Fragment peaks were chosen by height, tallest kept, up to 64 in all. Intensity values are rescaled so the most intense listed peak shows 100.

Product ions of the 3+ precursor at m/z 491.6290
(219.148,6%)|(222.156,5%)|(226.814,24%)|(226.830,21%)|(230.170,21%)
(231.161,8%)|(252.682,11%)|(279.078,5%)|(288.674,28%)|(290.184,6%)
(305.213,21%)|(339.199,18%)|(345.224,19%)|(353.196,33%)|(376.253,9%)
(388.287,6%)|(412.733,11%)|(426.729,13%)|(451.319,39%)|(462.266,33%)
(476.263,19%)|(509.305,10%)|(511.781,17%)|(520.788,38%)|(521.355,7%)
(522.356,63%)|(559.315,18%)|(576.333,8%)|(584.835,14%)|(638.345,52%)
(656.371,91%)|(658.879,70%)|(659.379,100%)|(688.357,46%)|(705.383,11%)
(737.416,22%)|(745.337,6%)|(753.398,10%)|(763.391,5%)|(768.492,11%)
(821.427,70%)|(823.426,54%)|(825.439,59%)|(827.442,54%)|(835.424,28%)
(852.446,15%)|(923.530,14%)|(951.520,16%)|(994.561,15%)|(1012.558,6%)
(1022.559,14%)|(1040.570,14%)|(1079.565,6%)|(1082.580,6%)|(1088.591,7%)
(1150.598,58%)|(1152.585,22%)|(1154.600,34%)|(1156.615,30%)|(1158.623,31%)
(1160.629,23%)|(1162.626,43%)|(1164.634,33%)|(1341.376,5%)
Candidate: [TMTpro]-RDEFVAK[TMTpro] 99%
Molecular formula: C54[13C]14H111N13[15N]4O18; Calculated mass: 1471.8644 Da; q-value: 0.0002; Source protein: Putative exonuclease (Bd3140, Q6MIL5); Taxon: Bdellovibrio bacteriovorus; Stretches of unproven order: none
Fragment annotation: 231.161 -> b(1)^2+ | 288.674 -> b(2)^2+ | 305.213 -> cleaved tag | 353.196 -> b(3)^2+ | 426.729 -> b(4)^2+ | 451.319 -> y(1) | 476.263 -> b(5)^2+ | 511.781 -> b(6)^2+ | 522.356 -> y(2) | 559.315 -> b(2)-17 | 688.357 -> b(3)-17 | 705.383 -> b(3) | 768.492 -> y(4) | 835.424 -> b(4)-17 | 852.446 -> b(4) | 923.530 -> a(5) | 951.520 -> b(5) | 994.561 -> a(6) | 1012.558 -> y(6) | 1022.559 -> b(6)

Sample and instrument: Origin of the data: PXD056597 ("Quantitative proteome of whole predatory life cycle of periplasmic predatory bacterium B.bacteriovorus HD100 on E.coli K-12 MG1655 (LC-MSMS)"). Organism: Bdellovibrio bacteriovorus HD100. The enzyme used for digestion was trypsin. MS/MS acquired on Orbitrap Fusion Lumos.